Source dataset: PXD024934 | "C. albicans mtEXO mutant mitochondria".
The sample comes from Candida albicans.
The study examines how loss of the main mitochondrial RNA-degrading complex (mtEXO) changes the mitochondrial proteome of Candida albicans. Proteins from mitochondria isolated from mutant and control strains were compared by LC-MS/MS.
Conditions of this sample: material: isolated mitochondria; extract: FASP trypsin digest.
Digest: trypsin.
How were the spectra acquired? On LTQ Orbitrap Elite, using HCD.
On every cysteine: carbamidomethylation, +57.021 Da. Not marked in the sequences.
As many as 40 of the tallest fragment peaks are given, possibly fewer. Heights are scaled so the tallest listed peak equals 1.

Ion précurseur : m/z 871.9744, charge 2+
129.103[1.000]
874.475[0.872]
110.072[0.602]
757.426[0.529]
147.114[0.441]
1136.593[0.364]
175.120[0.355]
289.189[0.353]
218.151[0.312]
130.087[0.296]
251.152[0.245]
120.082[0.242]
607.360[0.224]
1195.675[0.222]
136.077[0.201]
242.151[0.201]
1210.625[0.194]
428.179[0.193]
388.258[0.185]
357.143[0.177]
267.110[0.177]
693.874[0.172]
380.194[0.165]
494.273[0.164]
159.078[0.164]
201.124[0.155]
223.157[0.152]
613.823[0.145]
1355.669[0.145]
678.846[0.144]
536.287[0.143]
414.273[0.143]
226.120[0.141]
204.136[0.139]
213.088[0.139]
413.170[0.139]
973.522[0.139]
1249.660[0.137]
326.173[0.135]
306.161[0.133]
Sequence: VKEHLYEIVDEVAAK, confident, 99%
Theoretical neutral mass: 1741.9251 Da
Precursor error: +5.3 ppm
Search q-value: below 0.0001
Measured neutral mass: 1741.934 Da
Order taken from the database: V1-E3, E7-D10
Fragment assignments:
129.103[1.000] "y1-H2O"
874.475[0.872] "?"
110.072[0.602] "Imm-H"
757.426[0.529] "?"
147.114[0.441] "y1"
1136.593[0.364] "y10"
175.120[0.355] "?"
289.189[0.353] "y3"
218.151[0.312] "y2"
130.087[0.296] "y1-NH3"
251.152[0.245] "?"
120.082[0.242] "?"
607.360[0.224] "b5"
1195.675[0.222] "?"
136.077[0.201] "Imm-Y"
242.151[0.201] "int. VAA"
1210.625[0.194] "?"
428.179[0.193] "?"
388.258[0.185] "y4"
357.143[0.177] "?"
267.110[0.177] "?"
693.874[0.172] "y12²⁺"
380.194[0.165] "int. EHL"
494.273[0.164] "b4"
159.078[0.164] "?"
201.124[0.155] "y2-NH3"
223.157[0.152] "?"
613.823[0.145] "b10²⁺"
1355.669[0.145] "b11"
678.846[0.144] "?"
536.287[0.143] "?"
414.273[0.143] "?"
226.120[0.141] "?"
204.136[0.139] "?"
213.088[0.139] "?"
413.170[0.139] "?"
973.522[0.139] "y9"
1249.660[0.137] "y11"
326.173[0.135] "?"
306.161[0.133] "?"